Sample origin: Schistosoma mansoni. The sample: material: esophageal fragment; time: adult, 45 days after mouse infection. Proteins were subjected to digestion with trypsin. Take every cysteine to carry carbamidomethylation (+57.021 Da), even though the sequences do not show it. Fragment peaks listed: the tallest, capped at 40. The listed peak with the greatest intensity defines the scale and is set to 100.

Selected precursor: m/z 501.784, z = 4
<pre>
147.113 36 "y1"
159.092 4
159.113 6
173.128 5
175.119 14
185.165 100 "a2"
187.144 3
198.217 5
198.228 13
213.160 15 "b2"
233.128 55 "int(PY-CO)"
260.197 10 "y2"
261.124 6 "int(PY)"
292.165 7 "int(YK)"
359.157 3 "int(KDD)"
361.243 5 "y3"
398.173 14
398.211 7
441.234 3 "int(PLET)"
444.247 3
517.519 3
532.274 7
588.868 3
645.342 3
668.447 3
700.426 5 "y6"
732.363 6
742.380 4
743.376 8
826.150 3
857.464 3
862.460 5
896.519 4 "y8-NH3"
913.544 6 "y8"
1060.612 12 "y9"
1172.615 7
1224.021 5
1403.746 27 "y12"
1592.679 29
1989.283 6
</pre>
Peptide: VIPYKDDLFGRPLETLK
P(correct): 99%
Formula: C94H150N22O26
Calculated monoisotopic mass: 2003.1092 Da
Share of listed intensity explained: 63%
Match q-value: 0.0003
Protein: Titin (A0A5K4F423)
Organism: Schistosoma mansoni
Observed mass: 2003.107 Da
Stretches of unproven order: V1-I2, P3-K5, D6-L8, G10-R11, P12-E14